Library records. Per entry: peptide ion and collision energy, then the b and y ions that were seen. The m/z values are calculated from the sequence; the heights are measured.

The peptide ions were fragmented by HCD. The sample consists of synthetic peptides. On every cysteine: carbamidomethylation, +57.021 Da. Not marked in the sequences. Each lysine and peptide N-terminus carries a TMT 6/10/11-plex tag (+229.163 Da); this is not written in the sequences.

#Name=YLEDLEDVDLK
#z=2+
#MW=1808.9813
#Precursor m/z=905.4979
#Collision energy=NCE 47
376.28   420 [y1]
393.23   1000 [b1]
489.36   430 [y2]
506.32   250 [b2]
604.39   70 [y3]
635.36   160 [b3]
703.46   50 [y4]
750.39   550 [b4]
818.48   20 [y5]
863.47   60 [b5]
947.52   10 [y6]
992.51   40 [b6]
1107.54   80 [b7]
1321.64   10 [b9]
$$$$

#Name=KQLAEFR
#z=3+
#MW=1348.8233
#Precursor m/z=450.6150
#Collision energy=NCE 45
175.12   1000 [y1]
294.22   210 [b1++]
322.19   550 [y2]
358.25   630 [b2++]
414.79   400 [b3++]
450.31   200 [b4++]
451.23   90 [y3]
514.83   100 [b5++]
522.27   180 [y4]
587.43   40 [b1]
635.35   120 [y5]
715.49   60 [b2]
763.41   110 [y6]
$$$$

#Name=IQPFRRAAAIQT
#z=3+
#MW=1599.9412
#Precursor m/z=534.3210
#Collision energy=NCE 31
120.07   526 [y1]
248.12   210 [y2]
343.25   158 [b1]
436.27   105 [b5++]
471.31   263 [b2]
514.32   894 [b6++]
517.30   158 [y9++]
549.84   105 [b7++]
565.83   53 [y10++]
585.36   158 [b8++]
620.88   842 [b9++]
629.85   158 [y11++]
677.42   1000 [b10++]
730.42   105 [y7]
741.45   421 [b11++]
$$$$

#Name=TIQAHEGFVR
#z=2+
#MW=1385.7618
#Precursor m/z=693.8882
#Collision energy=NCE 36
175.12   1000 [y1]
274.19   120 [y2]
331.22   520 [b1]
444.30   360 [b2]
455.25   350 [b6++]
478.28   790 [y4]
483.76   900 [b7++]
557.30   450 [b8++]
572.36   370 [b3]
606.83   350 [b9++]
607.32   170 [y5]
643.40   430 [b4]
744.38   110 [y6]
780.46   360 [b5]
815.42   350 [y7]
909.50   210 [b6]
943.47   460 [y8]
966.52   150 [b7]
1056.56   610 [y9]
1113.59   130 [b8]
$$$$

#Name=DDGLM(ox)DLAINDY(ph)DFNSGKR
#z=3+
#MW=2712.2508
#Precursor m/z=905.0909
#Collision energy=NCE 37
175.12   280 [y1]
266.69   40 [y2++]
295.20   80 [y3++]
338.72   110 [y4++]
345.20   350 [b1]
395.74   110 [y5++]
460.22   750 [b2]
469.27   1000 [y6++]
517.25   180 [b3]
526.79   70 [y7++]
589.40   70 [y3]
630.33   350 [b4]
648.30   360 [y8++]
676.43   60 [y4]
705.82   100 [y9++]
762.84   170 [y10++]
790.47   60 [y5]
819.38   110 [y11++]
854.90   80 [y12++]
892.39   280 [b6]
911.44   190 [y13++]
937.54   130 [y6]
968.95   40 [y14++]
1005.48   60 [b7]
1076.51   130 [b8]
1189.60   60 [b9]
1410.63   40 [y9]
1524.67   80 [y10]
$$$$

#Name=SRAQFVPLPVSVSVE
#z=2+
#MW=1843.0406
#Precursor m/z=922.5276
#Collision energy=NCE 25
148.06   40 [y1]
247.13   50 [y2]
334.16   60 [y3]
433.23   40 [y4]
473.30   20 [b2]
520.26   40 [y5]
564.84   130 [b8++]
613.37   40 [b9++]
662.90   330 [b10++]
672.40   20 [b4]
706.42   420 [b11++]
716.38   310 [y7]
755.95   720 [b12++]
799.47   1000 [b13++]
819.47   70 [b5]
849.00   570 [b14++]
918.54   470 [b6]
926.52   290 [y9]
1025.59   20 [y10]
1128.67   290 [b8]
1324.79   80 [b10]
1411.83   30 [b11]
1510.89   40 [b12]
$$$$